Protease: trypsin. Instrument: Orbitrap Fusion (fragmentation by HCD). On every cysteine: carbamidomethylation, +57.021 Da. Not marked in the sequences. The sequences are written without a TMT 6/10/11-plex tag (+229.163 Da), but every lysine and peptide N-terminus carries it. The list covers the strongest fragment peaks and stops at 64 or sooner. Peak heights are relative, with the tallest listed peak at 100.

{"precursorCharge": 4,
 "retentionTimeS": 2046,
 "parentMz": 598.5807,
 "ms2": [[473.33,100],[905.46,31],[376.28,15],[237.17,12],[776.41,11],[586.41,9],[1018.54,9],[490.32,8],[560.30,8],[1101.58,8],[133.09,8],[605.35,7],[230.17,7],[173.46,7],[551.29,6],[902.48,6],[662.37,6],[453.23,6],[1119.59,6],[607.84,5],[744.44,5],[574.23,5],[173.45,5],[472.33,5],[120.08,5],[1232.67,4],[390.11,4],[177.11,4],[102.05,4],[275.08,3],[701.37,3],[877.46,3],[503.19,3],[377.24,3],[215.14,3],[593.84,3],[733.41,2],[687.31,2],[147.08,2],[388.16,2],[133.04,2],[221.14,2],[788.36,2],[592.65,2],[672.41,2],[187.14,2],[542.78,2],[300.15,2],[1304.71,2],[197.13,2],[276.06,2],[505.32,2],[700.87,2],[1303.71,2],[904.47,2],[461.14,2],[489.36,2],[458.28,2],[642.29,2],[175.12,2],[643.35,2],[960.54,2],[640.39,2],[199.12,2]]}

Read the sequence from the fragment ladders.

The 4+ precursor ion, m/z 598.5807, has neutral mass 2390.294 Da.

y ions, from the C-terminus, starting at water plus a proton (19.018):
y1 376.28: +357.26 = K(+229.16)
y2 473.33: +97.05 = P
y3 586.41: +113.08 = L/I
Subtracting the last y ion from MH+: 1804.89 = residues not identified by this step

b ladder, starting at 1.007 for a proton, read from the N-terminus:
b1 377.24: +376.23 = F with the terminal +229.16
b2 490.32: +113.08 = L/I
b3 605.35: +115.03 = D
b4 662.37: +57.02 = G
b5 776.41: +114.04 = N
b6 905.46: +129.05 = E
b7 1018.54: +113.08 = L/I
b8 1119.59: +101.05 = T
b9 1232.67: +113.08 = L/I
b10 1303.71: +71.04 = A

b 1303.71 plus y 586.41 differs from the neutral mass plus two protons by 502.19 = residues not identified by this step

These singly charged ions give only part of the sequence: FLDGNELTLA<gap 502.19>LPK. Any L could be I.

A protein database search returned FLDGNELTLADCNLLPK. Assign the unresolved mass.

The gap of 502.19 is DC(cam)NL, calculated 502.185.
Its calculated mass is 2390.292 Da, and the precursor gives 2390.294.

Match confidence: very strong, 99%
Ion assignments: y2 at 473.33; b6 at 905.46; y1 at 376.28; y2(2+) at 237.17; b5 at 776.41; y3 at 586.41; b7 at 1018.54; b2 at 490.32; b8-18 at 1101.58; b3 at 605.35; whole tag at 230.17; b4 at 662.37; b8 at 1119.59; immonium F at 120.08; b9 at 1232.67; int. DCN at 390.11; immonium E at 102.05; int. CN at 275.08; a6 at 877.46; int. DCNL at 503.19; b1 at 377.24; int. LT at 215.14; int. CNL at 388.16; immonium C(cam) at 133.04; int. LT-28 at 187.14; int. LAD at 300.15; b10 iso1 at 1304.71; int. LT-18 at 197.13; int. DC at 276.06; b10 at 1303.71; int. ADCN at 461.14